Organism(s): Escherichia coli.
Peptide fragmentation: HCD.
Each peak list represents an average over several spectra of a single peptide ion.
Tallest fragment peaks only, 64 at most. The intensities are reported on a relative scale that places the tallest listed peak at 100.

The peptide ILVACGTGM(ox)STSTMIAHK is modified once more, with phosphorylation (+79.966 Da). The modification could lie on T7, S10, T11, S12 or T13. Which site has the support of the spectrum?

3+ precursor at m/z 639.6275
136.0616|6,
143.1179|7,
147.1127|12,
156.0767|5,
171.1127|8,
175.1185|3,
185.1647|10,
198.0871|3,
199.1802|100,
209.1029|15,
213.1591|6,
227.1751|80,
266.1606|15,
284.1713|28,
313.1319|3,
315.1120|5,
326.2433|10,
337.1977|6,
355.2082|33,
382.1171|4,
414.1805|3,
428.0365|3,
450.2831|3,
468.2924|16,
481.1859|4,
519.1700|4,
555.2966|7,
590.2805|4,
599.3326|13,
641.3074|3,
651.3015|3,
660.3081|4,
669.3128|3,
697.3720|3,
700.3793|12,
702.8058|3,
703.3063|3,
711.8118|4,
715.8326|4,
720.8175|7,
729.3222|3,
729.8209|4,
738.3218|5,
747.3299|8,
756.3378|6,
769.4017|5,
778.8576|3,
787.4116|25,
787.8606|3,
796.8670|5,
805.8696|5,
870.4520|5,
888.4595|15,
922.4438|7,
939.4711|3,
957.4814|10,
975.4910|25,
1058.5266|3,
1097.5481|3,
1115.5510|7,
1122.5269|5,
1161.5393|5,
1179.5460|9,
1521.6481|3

Evidence: b_7 at 738.3218, y_9 at 975.4910 and y_11 at 1179.5460. Fits T7. Does not fit S10. y_8 at 888.4595, y_9 at 975.4910 and y_11 at 1179.5460 can be explained by T7 but not by T11. It is T7, and not S12, that fits y_7 at 787.4116, y_8 at 888.4595 and y_9 at 975.4910. The position is T7, as in ILVACGT(ph)GM(ox)STSTMIAHK.

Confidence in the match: confident, 99%
Peak identities: int VA-CO at 143.12, y_1 at 147.11, int VA at 171.11, int LV-CO at 185.16, a_2 at 199.18, int AH at 209.10, int LV at 213.16, b_2 at 227.18, y_2-H2O at 266.16, y_2 at 284.17, b_3 at 326.24, y_3-H2O at 337.20, y_3 at 355.21, y_4-H2O at 450.28, y_4 at 468.29, y_11++ at 590.28, y_5 at 599.33, y_13-H3PO4++ at 660.31, b_8-H3PO4 at 697.37, y_6 at 700.38, y_14-H3PO4++ at 711.81, b_7 at 738.32, y_15-H3PO4++ at 747.33, y_7-H2O at 769.40, y_7 at 787.41, y_16-H3PO4++ at 796.87, y_8-H2O at 870.45, y_8 at 888.46, y_9-H2O at 957.48, y_9 at 975.49, y_10-CH4SO at 1058.53, y_11-CH4SO at 1115.55, y_10 at 1122.53, y_11-H2O at 1161.54, y_11 at 1179.55